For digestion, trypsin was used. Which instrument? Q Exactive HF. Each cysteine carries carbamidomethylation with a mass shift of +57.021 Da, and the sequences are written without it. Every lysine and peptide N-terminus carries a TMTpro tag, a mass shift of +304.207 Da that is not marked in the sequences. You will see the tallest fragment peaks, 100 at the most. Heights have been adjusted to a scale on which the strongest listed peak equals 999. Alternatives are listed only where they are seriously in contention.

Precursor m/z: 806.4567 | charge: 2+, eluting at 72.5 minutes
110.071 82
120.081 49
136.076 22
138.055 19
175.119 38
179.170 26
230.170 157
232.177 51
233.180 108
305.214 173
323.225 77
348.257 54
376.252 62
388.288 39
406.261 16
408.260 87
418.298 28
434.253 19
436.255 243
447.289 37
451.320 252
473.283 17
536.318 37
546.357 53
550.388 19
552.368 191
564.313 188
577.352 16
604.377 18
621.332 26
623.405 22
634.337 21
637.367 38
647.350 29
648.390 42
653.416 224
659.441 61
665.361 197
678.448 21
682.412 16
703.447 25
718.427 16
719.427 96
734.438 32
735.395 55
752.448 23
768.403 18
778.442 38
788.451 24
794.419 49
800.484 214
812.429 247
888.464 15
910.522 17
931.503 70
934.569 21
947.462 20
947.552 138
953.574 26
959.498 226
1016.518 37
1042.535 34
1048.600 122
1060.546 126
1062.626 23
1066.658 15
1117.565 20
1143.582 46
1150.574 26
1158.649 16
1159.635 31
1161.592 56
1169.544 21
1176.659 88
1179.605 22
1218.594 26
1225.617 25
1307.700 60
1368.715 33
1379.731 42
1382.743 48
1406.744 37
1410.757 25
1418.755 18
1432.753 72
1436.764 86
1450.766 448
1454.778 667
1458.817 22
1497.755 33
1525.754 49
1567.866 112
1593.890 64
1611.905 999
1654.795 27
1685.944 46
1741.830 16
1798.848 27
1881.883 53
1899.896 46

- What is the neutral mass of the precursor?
  1610.899 Da [(m/z − 1.00728) × 2].

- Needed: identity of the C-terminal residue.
  Residue: lysine (K).

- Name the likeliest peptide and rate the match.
  MQTFFTTK
Conf.: 0.99

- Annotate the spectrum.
  y1 +K	451.32
y2 +T	552.37
y3 +T	653.42
y4 +F	800.48
y5 +F	947.55
y6 +T	1048.60
y7 +Q	1176.66
b1 +M	436.26
b2 +Q	564.31
b3 +T	665.36
b4 +F	812.43
b5 +F	959.50
b6 +T	1060.55
b7 +T	1161.59
y7-H2O	1158.65
y7-NH3	1159.64
b3-H2O	647.35
b4-H2O	794.42
b6-H2O	1042.54
b7-H2O	1143.58
a1	408.26
a2	536.32
a3	637.37
a5	931.50
precursor	1611.91
imm F	120.08
cleaved tag	305.21

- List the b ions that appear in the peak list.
  b1, b2, b3, b4, b5, b6 and b7.

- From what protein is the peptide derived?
  Solute carrier family 24 member 4 (Slc24a4, A0A0G2K3S9), residues 251 to 258; number of other genes with the same peptide: 1.